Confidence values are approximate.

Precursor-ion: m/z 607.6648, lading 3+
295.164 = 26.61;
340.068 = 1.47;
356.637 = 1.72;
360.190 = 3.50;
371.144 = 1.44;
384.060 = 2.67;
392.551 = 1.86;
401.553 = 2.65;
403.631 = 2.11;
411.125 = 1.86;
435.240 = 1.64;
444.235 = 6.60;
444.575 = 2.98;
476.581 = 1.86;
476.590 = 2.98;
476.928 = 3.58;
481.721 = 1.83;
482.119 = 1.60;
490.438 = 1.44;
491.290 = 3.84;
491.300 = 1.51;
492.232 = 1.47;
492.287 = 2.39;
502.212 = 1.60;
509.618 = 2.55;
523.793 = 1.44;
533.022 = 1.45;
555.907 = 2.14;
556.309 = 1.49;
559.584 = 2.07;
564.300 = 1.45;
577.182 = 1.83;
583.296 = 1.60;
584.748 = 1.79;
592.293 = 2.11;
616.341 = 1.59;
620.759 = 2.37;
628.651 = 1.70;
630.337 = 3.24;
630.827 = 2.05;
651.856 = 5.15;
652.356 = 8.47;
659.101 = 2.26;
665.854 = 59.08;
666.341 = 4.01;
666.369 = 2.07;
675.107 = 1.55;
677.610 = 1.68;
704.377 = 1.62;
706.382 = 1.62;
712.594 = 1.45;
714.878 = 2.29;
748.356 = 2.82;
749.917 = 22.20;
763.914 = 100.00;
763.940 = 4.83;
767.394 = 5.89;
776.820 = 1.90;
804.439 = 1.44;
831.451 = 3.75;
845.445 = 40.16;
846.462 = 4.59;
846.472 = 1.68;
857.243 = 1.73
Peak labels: 763.914 b15++, 665.854 b13++, 845.445 b16++, 295.164 y2+, 491.290 y4+, 360.190 internal-PVY, 630.337 b12++, 846.472 y9+
Peptide call: RKGNYAERVGAGAPVYL
Confidence: very likely
Other possibilities: none in contention
Mods: none
Chemical formula: C81H129N25O23
Precursor mass error: +1.8 ppm
Explained intensity: 60%
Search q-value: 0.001
From protein: Histone H2A.J (H2aj, Q8R1M2)

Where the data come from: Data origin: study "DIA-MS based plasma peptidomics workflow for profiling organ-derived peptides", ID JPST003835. Source species: Mus musculus. Recorded for this sample: material: kidney; extract: endogenous peptide extract. These peptides were analyzed without prior protease digestion. The instrument was timsTOF HT.